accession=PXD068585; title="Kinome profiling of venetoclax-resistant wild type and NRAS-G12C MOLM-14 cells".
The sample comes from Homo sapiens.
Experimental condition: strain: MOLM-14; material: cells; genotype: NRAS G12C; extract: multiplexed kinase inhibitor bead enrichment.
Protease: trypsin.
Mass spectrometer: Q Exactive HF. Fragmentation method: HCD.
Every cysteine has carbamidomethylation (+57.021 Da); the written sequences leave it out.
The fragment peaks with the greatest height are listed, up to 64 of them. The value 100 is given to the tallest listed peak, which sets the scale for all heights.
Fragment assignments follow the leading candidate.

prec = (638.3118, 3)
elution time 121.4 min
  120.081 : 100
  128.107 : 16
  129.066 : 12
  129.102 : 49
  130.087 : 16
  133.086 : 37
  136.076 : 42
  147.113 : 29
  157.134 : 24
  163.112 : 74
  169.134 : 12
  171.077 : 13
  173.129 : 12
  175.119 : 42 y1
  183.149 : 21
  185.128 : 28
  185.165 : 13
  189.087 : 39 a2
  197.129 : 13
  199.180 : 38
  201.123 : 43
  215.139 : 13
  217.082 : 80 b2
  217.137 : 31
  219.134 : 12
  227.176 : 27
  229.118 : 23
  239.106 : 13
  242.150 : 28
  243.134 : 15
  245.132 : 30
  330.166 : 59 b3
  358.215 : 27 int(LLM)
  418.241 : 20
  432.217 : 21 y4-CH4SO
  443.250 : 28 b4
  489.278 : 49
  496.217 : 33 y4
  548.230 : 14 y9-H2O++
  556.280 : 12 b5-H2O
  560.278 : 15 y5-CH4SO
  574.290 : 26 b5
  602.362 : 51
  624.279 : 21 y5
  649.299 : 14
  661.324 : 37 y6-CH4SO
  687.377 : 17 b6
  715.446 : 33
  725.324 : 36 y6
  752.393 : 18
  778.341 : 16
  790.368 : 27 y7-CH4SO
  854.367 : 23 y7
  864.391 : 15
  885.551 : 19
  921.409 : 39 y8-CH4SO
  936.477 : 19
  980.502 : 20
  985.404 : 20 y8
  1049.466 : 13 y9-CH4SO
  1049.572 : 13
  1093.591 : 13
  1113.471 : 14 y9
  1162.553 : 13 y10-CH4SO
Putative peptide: SELLMIIQMETQSSM[+15.9949]R (99%)
Mods: oxidation on M15; Elemental formula: C78H137N21O28S3; Calculated monoisotopic mass: 1911.9104 Da; Share of listed intensity explained: 38%; Bonds covered: 12 of 15; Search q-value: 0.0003; Organism: Homo sapiens; Measured neutral mass: 1911.914 Da; Order taken from the database: S1-E2, S13-M15